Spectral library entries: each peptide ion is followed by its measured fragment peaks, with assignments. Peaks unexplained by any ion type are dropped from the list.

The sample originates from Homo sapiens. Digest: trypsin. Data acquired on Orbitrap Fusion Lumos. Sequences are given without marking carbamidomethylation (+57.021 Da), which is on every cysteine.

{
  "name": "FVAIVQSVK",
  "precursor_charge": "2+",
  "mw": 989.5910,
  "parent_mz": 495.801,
  "ms2": [[120.080, 98, "immonium F"], [129.102, 12, "y1-H2O"], [147.112, 8, "y1"], [157.133, 7, "internal-AI-CO"], [171.112, 4, "internal-VA"], [185.128, 7, "internal-AI"], [219.149, 100, "a2"], [228.134, 9, "internal-VQ"], [247.144, 28, "b2"], [284.197, 5, "internal-VAI"], [297.155, 6, "internal-VQS-H2O"], [315.166, 4, "internal-VQS"], [318.181, 11, "b3"], [333.212, 15, "y3"], [443.261, 5, "y4-H2O"], [444.247, 7, "y4-NH3"], [461.272, 9, "y4"], [560.339, 27, "y5"], [673.419, 17, "y6"], [727.429, 7, "y7-NH3"], [744.460, 88, "y7"], [843.530, 7, "y8"]]
}
Reliability: 99%